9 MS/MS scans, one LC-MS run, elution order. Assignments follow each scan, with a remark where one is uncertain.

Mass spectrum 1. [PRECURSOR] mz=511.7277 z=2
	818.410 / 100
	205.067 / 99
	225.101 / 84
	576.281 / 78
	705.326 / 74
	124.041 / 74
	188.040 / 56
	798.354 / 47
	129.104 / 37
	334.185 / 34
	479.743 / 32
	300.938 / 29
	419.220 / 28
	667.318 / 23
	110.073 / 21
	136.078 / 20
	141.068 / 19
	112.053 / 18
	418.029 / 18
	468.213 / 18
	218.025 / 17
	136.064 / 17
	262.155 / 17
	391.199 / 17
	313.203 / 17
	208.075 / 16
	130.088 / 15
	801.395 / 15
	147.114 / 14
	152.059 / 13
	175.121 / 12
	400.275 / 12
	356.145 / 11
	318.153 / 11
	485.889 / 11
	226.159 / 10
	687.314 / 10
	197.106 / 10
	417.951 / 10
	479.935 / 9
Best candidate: SHMGDANYK
Probability correct: 85%
Molecular formula: C42H63N13O15S
Precursor mass error: +11.8 ppm
Measured neutral mass: 1021.441 Da
Residues the ladder does not order: G4-Y8
Assigned peaks: y1 (147.114); y6 (667.318); y7 (798.354); y8^2 (468.213); b2 (225.101); b3 (356.145); y1-18 (129.104); y1-17 (130.088); a2 (197.106); imm(H) (110.073); imm(Y) (136.078)
Probably co-isolated: GM[+15.9949]IEGQESR (2+), giving y1 (175.121); b2 (205.067); y2 (262.155); b3 (318.153); y3 (391.199); y5 (576.281); y6 (705.326); y7 (818.410)

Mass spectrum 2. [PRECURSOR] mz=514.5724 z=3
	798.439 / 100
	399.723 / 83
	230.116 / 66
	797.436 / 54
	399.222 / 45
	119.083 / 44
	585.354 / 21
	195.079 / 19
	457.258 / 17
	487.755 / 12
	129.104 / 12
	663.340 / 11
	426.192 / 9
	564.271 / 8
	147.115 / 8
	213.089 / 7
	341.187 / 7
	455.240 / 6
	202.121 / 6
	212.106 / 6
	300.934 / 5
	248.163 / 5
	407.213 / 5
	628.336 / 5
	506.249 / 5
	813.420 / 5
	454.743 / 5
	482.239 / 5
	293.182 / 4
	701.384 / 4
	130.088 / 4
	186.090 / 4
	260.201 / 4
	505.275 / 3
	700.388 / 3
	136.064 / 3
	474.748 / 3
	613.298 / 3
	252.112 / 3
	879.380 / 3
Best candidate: not identified
Measured neutral mass: 1540.695 Da

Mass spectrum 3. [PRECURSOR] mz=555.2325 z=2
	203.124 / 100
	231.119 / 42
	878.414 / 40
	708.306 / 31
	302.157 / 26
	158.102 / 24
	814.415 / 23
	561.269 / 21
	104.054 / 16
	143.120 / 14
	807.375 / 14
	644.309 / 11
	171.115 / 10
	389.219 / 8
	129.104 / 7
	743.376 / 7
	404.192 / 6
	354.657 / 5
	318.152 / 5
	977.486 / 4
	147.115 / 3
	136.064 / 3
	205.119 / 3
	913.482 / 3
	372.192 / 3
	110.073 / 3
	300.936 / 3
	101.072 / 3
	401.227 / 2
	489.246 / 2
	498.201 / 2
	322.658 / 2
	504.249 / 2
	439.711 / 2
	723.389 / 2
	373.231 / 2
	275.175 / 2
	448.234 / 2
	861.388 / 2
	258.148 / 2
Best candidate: not identified
Measured neutral mass: 1108.450 Da

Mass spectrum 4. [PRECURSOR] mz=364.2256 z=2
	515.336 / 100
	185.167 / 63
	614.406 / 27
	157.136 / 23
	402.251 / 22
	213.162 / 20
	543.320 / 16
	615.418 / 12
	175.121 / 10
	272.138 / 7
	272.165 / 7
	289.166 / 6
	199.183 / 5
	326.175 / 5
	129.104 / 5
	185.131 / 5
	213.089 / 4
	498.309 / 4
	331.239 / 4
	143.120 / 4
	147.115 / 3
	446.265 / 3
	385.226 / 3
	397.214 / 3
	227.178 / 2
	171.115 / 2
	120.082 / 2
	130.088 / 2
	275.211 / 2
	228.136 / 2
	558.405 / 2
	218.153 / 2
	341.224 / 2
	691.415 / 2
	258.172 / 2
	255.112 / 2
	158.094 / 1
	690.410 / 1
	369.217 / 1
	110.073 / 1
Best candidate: AIPDLAK
Probability correct: 85%
Molecular formula: C33H58N8O10
Precursor mass error: +12.4 ppm
Measured neutral mass: 726.437 Da
Residues the ladder does not order: A1-I2
Assigned peaks: y1 (147.115); y2 (218.153); y3 (331.239); y4 (446.265); y5 (543.320); y5^2 (272.165); b2 (185.131); b4 (397.214); y1-18 (129.104); y1-17 (130.088); a2 (157.136); a4 (369.217)

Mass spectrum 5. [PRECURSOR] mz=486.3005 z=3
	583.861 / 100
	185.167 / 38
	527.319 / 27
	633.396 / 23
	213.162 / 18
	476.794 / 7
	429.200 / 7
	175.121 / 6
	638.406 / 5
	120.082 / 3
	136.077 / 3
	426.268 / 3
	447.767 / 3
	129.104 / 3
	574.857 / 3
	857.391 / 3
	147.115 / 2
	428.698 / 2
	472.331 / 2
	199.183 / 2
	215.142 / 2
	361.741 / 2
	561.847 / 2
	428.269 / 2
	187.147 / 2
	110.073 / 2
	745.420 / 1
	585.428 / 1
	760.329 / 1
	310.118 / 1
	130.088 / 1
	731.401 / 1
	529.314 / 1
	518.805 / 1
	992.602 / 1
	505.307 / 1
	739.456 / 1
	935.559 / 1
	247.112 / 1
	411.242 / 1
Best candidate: none found
Measured neutral mass: 1455.880 Da

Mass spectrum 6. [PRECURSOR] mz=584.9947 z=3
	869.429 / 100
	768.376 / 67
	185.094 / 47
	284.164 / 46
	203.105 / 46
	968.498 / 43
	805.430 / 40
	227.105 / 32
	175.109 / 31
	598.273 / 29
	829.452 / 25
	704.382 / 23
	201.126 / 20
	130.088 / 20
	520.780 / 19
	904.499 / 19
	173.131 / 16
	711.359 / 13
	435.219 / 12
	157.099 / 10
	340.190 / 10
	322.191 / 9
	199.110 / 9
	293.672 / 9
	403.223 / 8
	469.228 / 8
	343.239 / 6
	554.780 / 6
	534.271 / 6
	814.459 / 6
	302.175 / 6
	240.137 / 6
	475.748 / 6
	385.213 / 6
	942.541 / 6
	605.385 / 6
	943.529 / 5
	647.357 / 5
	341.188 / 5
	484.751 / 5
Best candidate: no peptide assigned
Measured neutral mass: 1751.962 Da

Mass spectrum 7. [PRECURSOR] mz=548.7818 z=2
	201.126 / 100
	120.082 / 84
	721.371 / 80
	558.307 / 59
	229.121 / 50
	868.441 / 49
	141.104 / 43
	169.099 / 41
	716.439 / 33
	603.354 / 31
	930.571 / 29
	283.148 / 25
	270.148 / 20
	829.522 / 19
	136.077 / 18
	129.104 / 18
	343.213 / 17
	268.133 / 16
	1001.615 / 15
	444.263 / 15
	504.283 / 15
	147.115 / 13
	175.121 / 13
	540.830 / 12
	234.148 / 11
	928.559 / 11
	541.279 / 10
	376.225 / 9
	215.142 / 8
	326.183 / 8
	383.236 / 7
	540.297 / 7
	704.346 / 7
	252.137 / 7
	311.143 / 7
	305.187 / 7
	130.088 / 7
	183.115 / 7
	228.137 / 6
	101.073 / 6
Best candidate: DLFYNTPAR
Probability correct: 98%
Molecular formula: C50H73N13O15
Precursor mass error: +12.9 ppm
Measured neutral mass: 1095.549 Da
Residues the ladder does not order: D1-L2, P7-A8
Assigned peaks: y1 (175.121); y3 (343.213); y4 (444.263); y5 (558.307); y6 (721.371); y7 (868.441); b2 (229.121); y3-17 (326.183); y5-18 (540.297); y5-17 (541.279); y6-17 (704.346); a2 (201.126); int PA-28 (141.104); int PA (169.099); int TPA-18 (252.137); int TPA (270.148); int FY-28 (283.148); int FY (311.143); imm(F) (120.082); imm(Y) (136.077)

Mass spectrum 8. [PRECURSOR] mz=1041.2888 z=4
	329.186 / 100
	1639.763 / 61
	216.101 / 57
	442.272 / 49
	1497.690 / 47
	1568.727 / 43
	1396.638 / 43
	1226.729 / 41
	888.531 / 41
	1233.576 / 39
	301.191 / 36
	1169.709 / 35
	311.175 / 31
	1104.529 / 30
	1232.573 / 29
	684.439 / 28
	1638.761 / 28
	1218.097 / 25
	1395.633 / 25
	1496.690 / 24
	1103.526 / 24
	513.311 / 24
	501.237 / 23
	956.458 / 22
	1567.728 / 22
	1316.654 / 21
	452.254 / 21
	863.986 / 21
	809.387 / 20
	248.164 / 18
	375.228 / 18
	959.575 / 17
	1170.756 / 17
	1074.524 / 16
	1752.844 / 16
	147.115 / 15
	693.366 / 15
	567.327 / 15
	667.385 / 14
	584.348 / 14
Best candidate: unassigned
Measured neutral mass: 4161.126 Da

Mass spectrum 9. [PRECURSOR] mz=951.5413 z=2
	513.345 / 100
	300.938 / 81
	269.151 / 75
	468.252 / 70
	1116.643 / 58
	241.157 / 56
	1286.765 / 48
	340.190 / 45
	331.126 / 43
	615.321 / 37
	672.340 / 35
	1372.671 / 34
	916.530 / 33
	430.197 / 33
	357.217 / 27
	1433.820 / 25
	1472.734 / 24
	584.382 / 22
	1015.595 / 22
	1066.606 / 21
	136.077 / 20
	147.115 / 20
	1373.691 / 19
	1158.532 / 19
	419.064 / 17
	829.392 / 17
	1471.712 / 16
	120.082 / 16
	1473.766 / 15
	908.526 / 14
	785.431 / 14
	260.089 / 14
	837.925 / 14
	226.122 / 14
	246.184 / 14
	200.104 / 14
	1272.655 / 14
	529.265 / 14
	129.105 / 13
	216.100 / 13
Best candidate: no reliable match
Measured neutral mass: 1901.068 Da

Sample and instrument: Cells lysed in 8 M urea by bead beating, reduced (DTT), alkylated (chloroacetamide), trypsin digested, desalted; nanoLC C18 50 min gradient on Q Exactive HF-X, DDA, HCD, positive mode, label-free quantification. Recorded for this sample: material: bacterial cells; medium: meat simulation medium; time: exponential growth phase. Proteins were cut into peptides with trypsin. Instrument: Q Exactive HF-X; fragmentation: HCD.